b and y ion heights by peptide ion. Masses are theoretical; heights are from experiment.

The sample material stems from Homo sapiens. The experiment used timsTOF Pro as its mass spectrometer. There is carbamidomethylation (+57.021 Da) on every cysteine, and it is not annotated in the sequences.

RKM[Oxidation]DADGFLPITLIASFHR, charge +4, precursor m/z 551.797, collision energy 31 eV
274.136 (int. 33) = b4^2
285.203 (int. 10) = b2
309.161 (int. 25) = y5^2
312.178 (int. 18) = y2
432.239 (int. 29) = b3
459.246 (int. 21) = y3
469.213 (int. 23) = b8^2
472.769 (int. 29) = y8^2
525.755 (int. 58) = b9^2
546.278 (int. 78) = y4
547.266 (int. 28) = b4
574.282 (int. 42) = b10^2
617.315 (int. 100) = y5
618.303 (int. 46) = b5
630.824 (int. 18) = b11^2
634.380 (int. 22) = y11^2
681.348 (int. 15) = b12^2
730.399 (int. 67) = y6
733.330 (int. 41) = b6
790.351 (int. 17) = b7
829.457 (int. 4) = y15^2
843.484 (int. 23) = y7
937.420 (int. 18) = b8
944.531 (int. 15) = y8
1024.535 (int. 12) = y18^2
1050.504 (int. 19) = b9
1057.615 (int. 7) = y9
1154.668 (int. 9) = y10

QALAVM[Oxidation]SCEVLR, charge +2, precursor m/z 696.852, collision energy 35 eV
288.203 (int. 61) = y2
313.187 (int. 78) = b3
384.224 (int. 53) = b4
630.328 (int. 14) = b6
763.377 (int. 100) = y6
910.412 (int. 66) = y7
1009.481 (int. 14) = y8
1080.518 (int. 54) = y9
1193.602 (int. 30) = y10
1218.586 (int. 30) = b11

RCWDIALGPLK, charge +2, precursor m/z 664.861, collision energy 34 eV
357.250 (int. 29) = y3
414.271 (int. 89) = y4
527.355 (int. 26) = y5
598.392 (int. 79) = y6
618.245 (int. 25) = b4
711.476 (int. 23) = y7
731.329 (int. 44) = b5
802.366 (int. 100) = b6
915.451 (int. 68) = b7
972.472 (int. 53) = b8
1182.609 (int. 22) = b10

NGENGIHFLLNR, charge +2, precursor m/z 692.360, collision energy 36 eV
289.162 (int. 69) = y2
402.246 (int. 66) = y3
415.157 (int. 41) = b4
472.179 (int. 37) = b5
515.330 (int. 51) = y4
585.263 (int. 28) = b6
662.398 (int. 100) = y5
722.322 (int. 30) = b7
799.457 (int. 47) = y6
869.390 (int. 9) = b8
912.541 (int. 20) = y7
969.563 (int. 29) = y8
1083.606 (int. 33) = y9
1095.558 (int. 21) = b10

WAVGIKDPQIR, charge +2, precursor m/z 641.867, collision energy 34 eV
258.124 (int. 100) = b2
357.192 (int. 77) = b3
414.214 (int. 49) = b4
513.314 (int. 62) = y4
628.341 (int. 30) = y5
655.393 (int. 59) = b6
756.436 (int. 51) = y6
770.420 (int. 68) = b7
869.520 (int. 74) = y7
926.542 (int. 52) = y8
1025.610 (int. 11) = y9

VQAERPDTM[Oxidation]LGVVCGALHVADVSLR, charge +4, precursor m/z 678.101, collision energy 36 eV
228.134 (int. 42) = b2
299.171 (int. 53) = b3
341.188 (int. 31) = b6^2
375.235 (int. 64) = y3
448.751 (int. 74) = y8^2
449.225 (int. 49) = b8^2
474.303 (int. 80) = y4
505.293 (int. 85) = y9^2
522.743 (int. 49) = b9^2
540.812 (int. 77) = y10^2
569.322 (int. 47) = y11^2
584.315 (int. 36) = b5
589.330 (int. 33) = y5
607.795 (int. 38) = b11^2
649.338 (int. 58) = y12^2
657.330 (int. 51) = b12^2
660.367 (int. 100) = y6
698.872 (int. 65) = y13^2
748.406 (int. 55) = y14^2
759.436 (int. 72) = y7
776.917 (int. 55) = y15^2
796.395 (int. 29) = b7
815.390 (int. 24) = b15^2
833.459 (int. 35) = y16^2
896.495 (int. 89) = y8
897.442 (int. 32) = b8
1009.579 (int. 47) = y9
1044.478 (int. 8) = b9
1137.637 (int. 45) = y11
1206.112 (int. 20) = y22^2
1214.583 (int. 8) = b11
1297.668 (int. 32) = y12
1313.652 (int. 8) = b12
1396.737 (int. 29) = y13

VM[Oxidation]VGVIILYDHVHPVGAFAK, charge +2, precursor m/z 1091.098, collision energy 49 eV
346.180 (int. 17) = b3
365.218 (int. 100) = y3
436.255 (int. 65) = y4
502.269 (int. 44) = b5
615.353 (int. 65) = b6
689.398 (int. 88) = y7
728.438 (int. 47) = b7
826.457 (int. 78) = y8
841.522 (int. 13) = b8
1062.584 (int. 27) = y10
1177.611 (int. 30) = y11
1340.675 (int. 58) = y12

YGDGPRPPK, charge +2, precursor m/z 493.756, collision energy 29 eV
221.092 (int. 19) = b2
244.166 (int. 30) = y2
336.119 (int. 39) = b3
341.218 (int. 24) = y3
393.140 (int. 31) = b4
497.319 (int. 25) = y4
594.372 (int. 93) = y5
646.294 (int. 40) = b6
651.394 (int. 100) = y6
743.347 (int. 12) = b7
766.421 (int. 27) = y7
823.442 (int. 84) = y8